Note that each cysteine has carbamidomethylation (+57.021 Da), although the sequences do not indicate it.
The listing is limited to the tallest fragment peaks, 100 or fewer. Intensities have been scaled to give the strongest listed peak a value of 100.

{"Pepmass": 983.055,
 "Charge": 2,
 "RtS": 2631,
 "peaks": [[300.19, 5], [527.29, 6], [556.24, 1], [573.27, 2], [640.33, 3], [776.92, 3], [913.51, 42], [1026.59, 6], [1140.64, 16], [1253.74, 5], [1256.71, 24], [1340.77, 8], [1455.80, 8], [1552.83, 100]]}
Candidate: IVSLPDSLNIPLANLETR
Certainty: 0.90
Formula: C87H149N23O28 | Monoisotopic mass: 1964.0942 Da | Backbone bonds with an ion: 8 of 17
Assigned peaks:
1552.83: y14
913.51: y8
1140.64: y10
1455.80: y13
1340.77: y12
1026.59: y9
1253.74: y11
300.19: b3
640.33: internal PDSLNI
776.92: y14++

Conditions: This sample is of Arabidopsis thaliana origin. Recorded for this sample: material: rosette leaf, StrepTactin affinity eluate. The protease here was trypsin. Mass spectrometer used: Q Exactive.